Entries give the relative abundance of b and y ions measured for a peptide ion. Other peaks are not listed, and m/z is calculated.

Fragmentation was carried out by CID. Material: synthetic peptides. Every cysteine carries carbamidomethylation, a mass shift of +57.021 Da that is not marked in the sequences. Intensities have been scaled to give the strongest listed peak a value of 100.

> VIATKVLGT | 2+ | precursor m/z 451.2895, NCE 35
mz = 177.087 | i = 2 | id = y2
mz = 213.160 | i = 37 | id = b2
mz = 284.197 | i = 4 | id = b3
mz = 385.245 | i = 2 | id = b4
mz = 401.755 | i = 1 | id = y8++
mz = 513.340 | i = 1 | id = b5
mz = 517.334 | i = 2 | id = y5
mz = 612.408 | i = 2 | id = b6
mz = 618.382 | i = 10 | id = y6
mz = 689.419 | i = 100 | id = y7
mz = 725.492 | i = 7 | id = b7
mz = 782.513 | i = 2 | id = b8
mz = 802.503 | i = 1 | id = y8

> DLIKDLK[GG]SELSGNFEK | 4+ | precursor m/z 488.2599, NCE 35
mz = 147.113 | i = 3 | id = y1
mz = 212.116 | i = 1 | id = y3++
mz = 229.118 | i = 38 | id = b2
mz = 269.137 | i = 6 | id = y4++
mz = 276.155 | i = 5 | id = y2
mz = 293.166 | i = 6 | id = b5++
mz = 297.648 | i = 15 | id = y5++
mz = 314.187 | i = 8 | id = b7+++
mz = 341.164 | i = 78 | id = y6++
mz = 342.202 | i = 23 | id = b3
mz = 343.198 | i = 4 | id = b8+++
mz = 386.212 | i = 8 | id = b9+++
mz = 397.706 | i = 7 | id = y7++
mz = 418.210 | i = 13 | id = y10+++
mz = 423.224 | i = 30 | id = y3
mz = 423.906 | i = 17 | id = b10+++
mz = 452.917 | i = 98 | id = b11+++
mz = 455.905 | i = 14 | id = y11+++
mz = 462.227 | i = 3 | id = y8++
mz = 470.297 | i = 33 | id = b4
mz = 470.777 | i = 55 | id = b7++
mz = 471.924 | i = 20 | id = b12+++
mz = 505.743 | i = 3 | id = y9++
mz = 509.939 | i = 7 | id = b13+++
mz = 514.293 | i = 2 | id = b8++
mz = 537.267 | i = 62 | id = y4
mz = 558.961 | i = 7 | id = b14+++
mz = 574.640 | i = 100 | id = y14+++
mz = 578.814 | i = 68 | id = b9++
mz = 585.324 | i = 6 | id = b5
mz = 594.288 | i = 85 | id = y5
mz = 601.976 | i = 16 | id = b15+++
mz = 612.335 | i = 5 | id = y15+++
mz = 626.812 | i = 20 | id = y10++
mz = 635.356 | i = 60 | id = b10++
mz = 678.872 | i = 13 | id = b11++
mz = 681.320 | i = 68 | id = y6
mz = 683.354 | i = 11 | id = y11++
mz = 698.408 | i = 3 | id = b6
mz = 707.383 | i = 8 | id = b12++
mz = 764.404 | i = 6 | id = b13++
mz = 794.404 | i = 1 | id = y7
mz = 837.938 | i = 5 | id = b14++
mz = 940.546 | i = 1 | id = b7

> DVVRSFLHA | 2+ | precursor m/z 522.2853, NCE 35
mz = 215.103 | i = 9 | id = b2
mz = 227.114 | i = 20 | id = y2
mz = 314.171 | i = 4 | id = b3
mz = 340.198 | i = 3 | id = y3
mz = 352.690 | i = 1 | id = b6++
mz = 365.703 | i = 6 | id = y6++
mz = 409.232 | i = 2 | id = b7++
mz = 415.238 | i = 26 | id = y7++
mz = 464.772 | i = 32 | id = y8++
mz = 470.272 | i = 5 | id = b4
mz = 477.761 | i = 100 | id = b8++
mz = 487.266 | i = 43 | id = y4
mz = 557.304 | i = 2 | id = b5
mz = 574.298 | i = 5 | id = y5
mz = 704.373 | i = 9 | id = b6
mz = 730.399 | i = 21 | id = y6
mz = 817.457 | i = 95 | id = b7
mz = 829.468 | i = 10 | id = y7

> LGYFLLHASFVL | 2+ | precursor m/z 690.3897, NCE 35
mz = 231.170 | i = 7 | id = y2
mz = 334.176 | i = 3 | id = b3
mz = 378.239 | i = 4 | id = y3
mz = 465.271 | i = 1 | id = y4
mz = 481.245 | i = 3 | id = b4
mz = 501.774 | i = 3 | id = b9++
mz = 523.805 | i = 2 | id = y9++
mz = 536.308 | i = 3 | id = y5
mz = 575.308 | i = 21 | id = b10++
mz = 594.329 | i = 8 | id = b5
mz = 605.337 | i = 7 | id = y10++
mz = 624.842 | i = 100 | id = b11++
mz = 633.848 | i = 25 | id = y11++
mz = 673.367 | i = 15 | id = y6
mz = 707.413 | i = 5 | id = b6
mz = 786.451 | i = 8 | id = y7
mz = 844.472 | i = 7 | id = b7
mz = 899.535 | i = 7 | id = y8
mz = 915.509 | i = 7 | id = b8
mz = 1002.541 | i = 19 | id = b9
mz = 1046.603 | i = 5 | id = y9
mz = 1149.609 | i = 50 | id = b10
mz = 1248.678 | i = 11 | id = b11

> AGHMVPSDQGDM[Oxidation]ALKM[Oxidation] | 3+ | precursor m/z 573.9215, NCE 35
mz = 166.053 | i = 7 | id = y1
mz = 199.086 | i = 2 | id = b4++
mz = 239.638 | i = 1 | id = y4++
mz = 266.125 | i = 3 | id = b3
mz = 294.148 | i = 52 | id = y2
mz = 297.147 | i = 2 | id = b6++
mz = 313.156 | i = 4 | id = y5++
mz = 370.669 | i = 9 | id = y6++
mz = 397.165 | i = 6 | id = b4
mz = 398.176 | i = 8 | id = b8++
mz = 399.180 | i = 20 | id = y7++
mz = 407.232 | i = 19 | id = y3
mz = 462.206 | i = 33 | id = b9++
mz = 463.210 | i = 21 | id = y8++
mz = 478.269 | i = 27 | id = y4
mz = 490.716 | i = 26 | id = b10++
mz = 496.234 | i = 62 | id = b5
mz = 520.723 | i = 10 | id = y9++
mz = 548.230 | i = 31 | id = b11++
mz = 593.286 | i = 4 | id = b6
mz = 612.765 | i = 56 | id = y11++
mz = 621.748 | i = 17 | id = b12++
mz = 625.305 | i = 14 | id = y5
mz = 657.266 | i = 26 | id = b13++
mz = 662.300 | i = 8 | id = y12++
mz = 680.318 | i = 12 | id = b7
mz = 713.808 | i = 100 | id = b14++
mz = 727.820 | i = 9 | id = y13++
mz = 740.332 | i = 10 | id = y6
mz = 777.856 | i = 63 | id = b15++
mz = 795.345 | i = 15 | id = b8
mz = 796.349 | i = 9 | id = y14++
mz = 797.353 | i = 28 | id = y7
mz = 824.860 | i = 3 | id = y15++
mz = 923.404 | i = 8 | id = b9
mz = 925.412 | i = 4 | id = y8
mz = 980.425 | i = 3 | id = b10
mz = 1426.609 | i = 4 | id = b14

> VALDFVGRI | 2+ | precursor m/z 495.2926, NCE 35
mz = 171.113 | i = 20 | id = b2
mz = 284.197 | i = 11 | id = b3
mz = 288.203 | i = 19 | id = y2
mz = 296.184 | i = 2 | id = y5++
mz = 345.224 | i = 52 | id = y3
mz = 399.224 | i = 27 | id = b4
mz = 410.240 | i = 36 | id = y7++
mz = 429.745 | i = 100 | id = b8++
mz = 444.293 | i = 41 | id = y4
mz = 445.758 | i = 13 | id = y8++
mz = 546.292 | i = 19 | id = b5
mz = 591.361 | i = 45 | id = y5
mz = 645.361 | i = 26 | id = b6
mz = 702.382 | i = 10 | id = b7
mz = 706.388 | i = 59 | id = y6
mz = 819.472 | i = 76 | id = y7
mz = 858.483 | i = 29 | id = b8
mz = 890.509 | i = 7 | id = y8

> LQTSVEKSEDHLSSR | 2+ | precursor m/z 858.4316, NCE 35
mz = 262.151 | i = 1 | id = y2
mz = 343.198 | i = 2 | id = b3
mz = 349.183 | i = 8 | id = y3
mz = 393.721 | i = 1 | id = b7++
mz = 430.230 | i = 2 | id = b4
mz = 462.267 | i = 7 | id = y4
mz = 501.759 | i = 1 | id = b9++
mz = 529.298 | i = 4 | id = b5
mz = 594.286 | i = 2 | id = y10++
mz = 599.326 | i = 100 | id = y5
mz = 643.820 | i = 2 | id = y11++
mz = 658.341 | i = 6 | id = b6
mz = 684.344 | i = 2 | id = b12++
mz = 687.336 | i = 7 | id = y12++
mz = 714.353 | i = 22 | id = y6
mz = 727.860 | i = 2 | id = b13++
mz = 737.860 | i = 39 | id = y13++
mz = 771.376 | i = 2 | id = b14++
mz = 786.436 | i = 4 | id = b7
mz = 801.890 | i = 2 | id = y14++
mz = 843.396 | i = 15 | id = y7
mz = 873.468 | i = 4 | id = b8
mz = 930.428 | i = 63 | id = y8
mz = 1002.510 | i = 6 | id = b9
mz = 1058.522 | i = 37 | id = y9
mz = 1117.537 | i = 57 | id = b10
mz = 1187.565 | i = 37 | id = y10
mz = 1254.596 | i = 6 | id = b11
mz = 1286.634 | i = 7 | id = y11
mz = 1367.680 | i = 8 | id = b12
mz = 1373.666 | i = 7 | id = y12
mz = 1454.712 | i = 2 | id = b13
mz = 1474.713 | i = 13 | id = y13
mz = 1541.744 | i = 2 | id = b14

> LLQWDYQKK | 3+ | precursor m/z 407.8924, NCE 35
mz = 227.175 | i = 13 | id = b2
mz = 283.668 | i = 7 | id = y4++
mz = 355.234 | i = 2 | id = b3
mz = 434.222 | i = 9 | id = y6++
mz = 498.251 | i = 100 | id = y7++
mz = 554.793 | i = 23 | id = y8++
mz = 656.340 | i = 2 | id = b5